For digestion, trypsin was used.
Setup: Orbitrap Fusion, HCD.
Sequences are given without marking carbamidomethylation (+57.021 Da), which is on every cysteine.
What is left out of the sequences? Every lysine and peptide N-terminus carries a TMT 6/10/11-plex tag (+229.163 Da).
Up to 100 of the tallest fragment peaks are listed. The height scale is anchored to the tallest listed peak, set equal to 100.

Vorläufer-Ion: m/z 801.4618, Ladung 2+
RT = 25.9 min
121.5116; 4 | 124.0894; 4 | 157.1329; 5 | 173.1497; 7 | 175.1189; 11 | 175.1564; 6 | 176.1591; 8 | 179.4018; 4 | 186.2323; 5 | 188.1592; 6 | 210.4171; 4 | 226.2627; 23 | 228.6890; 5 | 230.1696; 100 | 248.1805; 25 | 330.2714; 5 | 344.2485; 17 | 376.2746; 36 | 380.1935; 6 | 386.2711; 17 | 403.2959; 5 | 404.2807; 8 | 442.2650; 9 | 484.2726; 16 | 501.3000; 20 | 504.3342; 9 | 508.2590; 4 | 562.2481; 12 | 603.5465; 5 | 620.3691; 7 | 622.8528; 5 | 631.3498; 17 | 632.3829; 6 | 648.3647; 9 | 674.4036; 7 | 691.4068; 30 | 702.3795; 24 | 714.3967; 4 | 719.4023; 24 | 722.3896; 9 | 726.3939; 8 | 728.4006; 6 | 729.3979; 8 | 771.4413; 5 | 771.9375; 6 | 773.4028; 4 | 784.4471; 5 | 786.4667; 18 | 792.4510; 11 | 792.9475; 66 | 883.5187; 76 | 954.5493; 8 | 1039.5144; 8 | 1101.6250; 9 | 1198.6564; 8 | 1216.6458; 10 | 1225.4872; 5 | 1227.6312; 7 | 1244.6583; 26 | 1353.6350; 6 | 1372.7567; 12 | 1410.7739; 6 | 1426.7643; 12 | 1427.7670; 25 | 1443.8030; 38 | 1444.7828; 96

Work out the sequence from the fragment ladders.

Precursor record: m/z 801.4618 | charge 2+ | neutral mass 1600.909 Da.

y series read C-terminus first; origin at water plus a proton (19.018):
y1 376.2746: +357.2568 = K(+229.16)
y2 504.3342: +128.0596 = Q
y? 786.4667: +282.1325 = unidentified residues
y? 883.5187: +97.0520 = P
y? 954.5493: +71.0306 = A
y? 1101.6250: +147.0757 = F
y? 1216.6458: +115.0208 = D
Last y ion to whole peptide (MH+): 385.27 = R with the terminal +229.16

The b series goes from the N-terminus, and its starting value is a proton (1.007):
b1 386.2711: +385.2638 = R with the terminal +229.16
b2 501.3000: +115.0289 = D
b3 648.3647: +147.0647 = F
b4 719.4023: +71.0376 = A

Partial sequence: RDFAP<gap 282.1325>QK.

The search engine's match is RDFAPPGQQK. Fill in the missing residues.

The gap of 282.1325 is PGQ, calculated 282.133.
Total: 1600.909 Da calculated, 1600.909 Da from the precursor.

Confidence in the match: high
Ions assigned: cleaved tag at 230.1696, y1 at 376.2746, internal-PPGQ at 380.1935, b1 at 386.2711, y6^2 at 442.2650, b2-NH3 at 484.2726, b2 at 501.3000, y2 at 504.3342, a3 at 620.3691, b3 at 648.3647, a4 at 691.4068, b4-NH3 at 702.3795, b4 at 719.4023, y5 at 786.4667, precursor-H2O^2 at 792.4510, precursor-NH3^2 at 792.9475, y6 at 883.5187, y7 at 954.5493, y8 at 1101.6250, y9 at 1216.6458